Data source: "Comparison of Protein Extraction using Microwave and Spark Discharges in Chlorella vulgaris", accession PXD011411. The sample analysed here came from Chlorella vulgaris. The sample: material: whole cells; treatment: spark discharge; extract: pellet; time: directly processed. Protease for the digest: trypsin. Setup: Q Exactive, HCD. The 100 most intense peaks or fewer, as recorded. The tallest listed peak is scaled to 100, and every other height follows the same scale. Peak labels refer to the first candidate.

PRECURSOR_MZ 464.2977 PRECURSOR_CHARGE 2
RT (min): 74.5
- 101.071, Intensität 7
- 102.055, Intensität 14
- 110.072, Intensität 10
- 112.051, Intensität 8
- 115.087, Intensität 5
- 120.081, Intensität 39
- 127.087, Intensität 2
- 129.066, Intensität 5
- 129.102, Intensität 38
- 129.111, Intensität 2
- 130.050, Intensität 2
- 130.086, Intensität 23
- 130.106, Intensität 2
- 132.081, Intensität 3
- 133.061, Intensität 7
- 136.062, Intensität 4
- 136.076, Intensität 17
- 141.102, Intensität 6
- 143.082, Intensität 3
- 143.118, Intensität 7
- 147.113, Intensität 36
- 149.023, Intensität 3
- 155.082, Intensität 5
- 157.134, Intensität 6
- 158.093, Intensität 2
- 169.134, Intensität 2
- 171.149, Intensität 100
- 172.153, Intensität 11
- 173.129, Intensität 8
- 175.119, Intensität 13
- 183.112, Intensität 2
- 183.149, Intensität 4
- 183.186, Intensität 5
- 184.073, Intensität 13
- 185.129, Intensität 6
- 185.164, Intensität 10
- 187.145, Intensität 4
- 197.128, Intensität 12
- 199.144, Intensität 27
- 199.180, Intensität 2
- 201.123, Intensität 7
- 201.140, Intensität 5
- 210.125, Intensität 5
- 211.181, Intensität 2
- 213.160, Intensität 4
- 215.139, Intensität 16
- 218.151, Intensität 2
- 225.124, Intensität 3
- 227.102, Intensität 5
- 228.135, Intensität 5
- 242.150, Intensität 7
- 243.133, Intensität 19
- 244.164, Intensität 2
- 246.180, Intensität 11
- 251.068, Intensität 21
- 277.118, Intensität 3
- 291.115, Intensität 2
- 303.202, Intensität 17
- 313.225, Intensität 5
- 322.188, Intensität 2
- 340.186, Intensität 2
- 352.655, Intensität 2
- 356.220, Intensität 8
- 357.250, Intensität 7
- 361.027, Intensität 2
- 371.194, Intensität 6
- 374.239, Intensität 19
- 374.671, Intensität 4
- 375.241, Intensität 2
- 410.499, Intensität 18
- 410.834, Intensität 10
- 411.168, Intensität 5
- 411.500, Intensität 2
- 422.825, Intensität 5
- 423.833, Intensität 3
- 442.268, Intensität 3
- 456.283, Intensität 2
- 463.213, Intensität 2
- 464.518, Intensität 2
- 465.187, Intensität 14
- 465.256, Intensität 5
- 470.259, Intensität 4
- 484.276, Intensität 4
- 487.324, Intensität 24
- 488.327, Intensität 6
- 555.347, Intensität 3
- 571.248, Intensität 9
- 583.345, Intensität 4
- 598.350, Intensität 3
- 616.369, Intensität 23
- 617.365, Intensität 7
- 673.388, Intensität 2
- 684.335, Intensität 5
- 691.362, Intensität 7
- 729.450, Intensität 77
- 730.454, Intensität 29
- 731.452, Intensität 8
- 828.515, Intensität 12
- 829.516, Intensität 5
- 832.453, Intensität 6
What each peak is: y1 +K (147.113); y2 +V (246.180); y3 +G (303.202); y4 +A (374.239); y5 +L (487.324); y5^2 (244.164); y6 +E (616.369); y7 +L (729.450); y8 +V (828.515); b2 +VV (199.144); y1-H2O (129.102); y1-NH3 (130.086); y6-H2O (598.350); y7-H2O^2 (356.220); a2 (171.149); AG-CO internal (101.071); AG internal (129.066); LA-CO internal (157.134); LA internal (185.129); VL-CO internal (185.164); VL internal (213.160); LE-CO internal (215.139); LE-H2O internal (225.124); AGV internal (228.135); LAG internal (242.150); LE internal (243.133); ELAG internal (371.194); E immonium (102.055); a2 iso1 (172.153); y4 iso1 (375.241); y5 iso1 (488.327); y7 iso1 (730.454); y7 iso2 (731.452); y8 iso1 (829.516)
Rank 1: VVLELAGVK [confident]
Chemical formula: C43H78N10O12; Calculated mass: 926.5801 Da; Precursor mass error: +0.8 ppm; Explained intensity: 60%; Bonds covered: 8 of 8; Taxon: Chlorella vulgaris